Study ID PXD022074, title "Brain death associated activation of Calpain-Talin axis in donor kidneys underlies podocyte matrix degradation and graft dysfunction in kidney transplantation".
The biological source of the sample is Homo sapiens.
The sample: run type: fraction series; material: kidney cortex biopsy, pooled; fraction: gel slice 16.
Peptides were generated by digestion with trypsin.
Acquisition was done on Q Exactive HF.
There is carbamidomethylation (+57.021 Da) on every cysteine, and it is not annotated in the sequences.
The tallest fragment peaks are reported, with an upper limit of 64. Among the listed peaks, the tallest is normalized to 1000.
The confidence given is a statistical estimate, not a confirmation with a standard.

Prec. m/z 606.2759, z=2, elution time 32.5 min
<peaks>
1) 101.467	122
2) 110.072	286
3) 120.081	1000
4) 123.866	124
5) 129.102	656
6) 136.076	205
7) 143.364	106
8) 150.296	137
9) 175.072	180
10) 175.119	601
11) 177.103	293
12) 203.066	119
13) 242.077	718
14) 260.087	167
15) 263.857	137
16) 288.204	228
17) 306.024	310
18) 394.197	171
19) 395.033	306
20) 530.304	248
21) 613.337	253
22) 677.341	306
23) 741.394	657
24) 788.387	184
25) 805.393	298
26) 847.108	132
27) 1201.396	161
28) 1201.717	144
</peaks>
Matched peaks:
120.081	Imm-F
242.077	b3-H2O
175.119	y1
677.341	y5
805.393	y6
613.337	y5-CH4SO
530.304	y4
288.204	y2
175.072	a2
260.087	b3
203.066	b2
Peptide: DSGFQM[+15.9949]NQLR
Match confidence: 0.99
Mods: oxidation on M6 | Error: -2.3 ppm | Explained intensity: 50% | Bonds covered: 7 of 9 | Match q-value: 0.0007 | Protein's organism: Homo sapiens | Neutral mass: 1210.537 Da | Residues whose order the peaks leave open: D1-S2, N7-Q8